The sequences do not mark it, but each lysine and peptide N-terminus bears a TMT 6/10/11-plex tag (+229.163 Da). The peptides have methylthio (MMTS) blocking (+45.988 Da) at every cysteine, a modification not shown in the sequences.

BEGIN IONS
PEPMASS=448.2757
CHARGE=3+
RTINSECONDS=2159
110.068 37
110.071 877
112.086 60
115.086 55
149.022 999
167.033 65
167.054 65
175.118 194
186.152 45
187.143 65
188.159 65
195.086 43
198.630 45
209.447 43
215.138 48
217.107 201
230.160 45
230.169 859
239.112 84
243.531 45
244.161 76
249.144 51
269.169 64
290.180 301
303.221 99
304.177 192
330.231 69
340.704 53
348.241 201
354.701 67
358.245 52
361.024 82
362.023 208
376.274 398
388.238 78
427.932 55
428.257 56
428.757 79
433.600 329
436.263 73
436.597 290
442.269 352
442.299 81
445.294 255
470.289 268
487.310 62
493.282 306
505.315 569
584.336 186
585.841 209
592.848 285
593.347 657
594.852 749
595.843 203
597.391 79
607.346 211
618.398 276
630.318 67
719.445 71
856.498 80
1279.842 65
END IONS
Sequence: TRHTLEK - 0.98
Precursor error: -6.1 ppm; Share of listed intensity explained: 39%; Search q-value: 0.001; Precursor neutral mass: 1341.805 Da; Order not shown by the fragments: T1-R2
Peak assignments: 376.274 [y1], 505.315 [y2], 618.398 [y3], 719.445 [y4], 856.498 [y5], 428.757 [y5++], 487.310 [b2], 244.161 [b2++], 470.289 [b2-NH3], 607.346 [b3-NH3], 304.177 [b3-NH3++], 354.701 [b4-NH3++], 303.221 [a1], 442.269 [precursor-H2O+++], 110.071 [H immonium], 112.086 [R-NH3 immonium], 230.169 [whole tag]

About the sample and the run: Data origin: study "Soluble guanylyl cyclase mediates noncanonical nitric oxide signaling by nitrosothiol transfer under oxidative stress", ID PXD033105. Organisms in this study: Mus musculus and Rattus norvegicus. The enzyme used for digestion was trypsin. The mass spectrometer used for acquisition was Q Exactive HF.